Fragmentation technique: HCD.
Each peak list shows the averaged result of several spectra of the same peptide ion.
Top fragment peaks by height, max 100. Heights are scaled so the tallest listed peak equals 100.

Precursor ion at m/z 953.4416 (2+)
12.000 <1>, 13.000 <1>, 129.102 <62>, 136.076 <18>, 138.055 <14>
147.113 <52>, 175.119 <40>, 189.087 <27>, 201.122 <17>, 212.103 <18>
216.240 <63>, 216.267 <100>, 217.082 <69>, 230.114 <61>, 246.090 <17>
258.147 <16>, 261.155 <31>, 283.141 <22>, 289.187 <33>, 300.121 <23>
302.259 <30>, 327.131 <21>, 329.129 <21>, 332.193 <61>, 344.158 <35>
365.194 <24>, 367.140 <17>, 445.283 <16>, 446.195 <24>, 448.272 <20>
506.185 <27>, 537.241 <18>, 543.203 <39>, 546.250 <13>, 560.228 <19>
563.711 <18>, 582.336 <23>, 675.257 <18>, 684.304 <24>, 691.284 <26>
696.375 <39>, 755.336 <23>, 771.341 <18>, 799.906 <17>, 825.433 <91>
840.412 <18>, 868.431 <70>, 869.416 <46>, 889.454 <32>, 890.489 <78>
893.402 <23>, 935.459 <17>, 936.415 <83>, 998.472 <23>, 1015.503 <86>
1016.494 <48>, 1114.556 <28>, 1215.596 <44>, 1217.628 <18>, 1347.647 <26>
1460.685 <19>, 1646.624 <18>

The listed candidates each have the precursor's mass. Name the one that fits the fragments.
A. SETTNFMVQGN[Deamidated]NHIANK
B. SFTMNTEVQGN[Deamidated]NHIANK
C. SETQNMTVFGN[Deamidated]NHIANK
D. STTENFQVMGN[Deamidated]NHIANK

Option C. The b and y ions that match come to 8 for A, 7 for B, 15 for C and 8 for D.

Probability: 90%
Alternative assignments: SETQNMTVFGNN[Deamidated]HIANK 10%
Fragment matches (top candidate): y1-H2O (129.102), y1 (147.113), a2 (189.087), b2 (217.082), y2 (261.155), b3-H2O (300.121), y3 (332.193), int(TQN) (344.158), int(NHI) (365.194), int(N[Deamidated]NH) (367.140), y4 (445.283), b4 (446.195), b5-NH3 (543.203), b5 (560.228), y5 (582.336), b6 (691.284), y6 (696.375), y8 (868.431), y9-NH3 (998.472), y9 (1015.503), y9+i (1016.494), y10 (1114.556), y11 (1215.596), y13 (1460.685)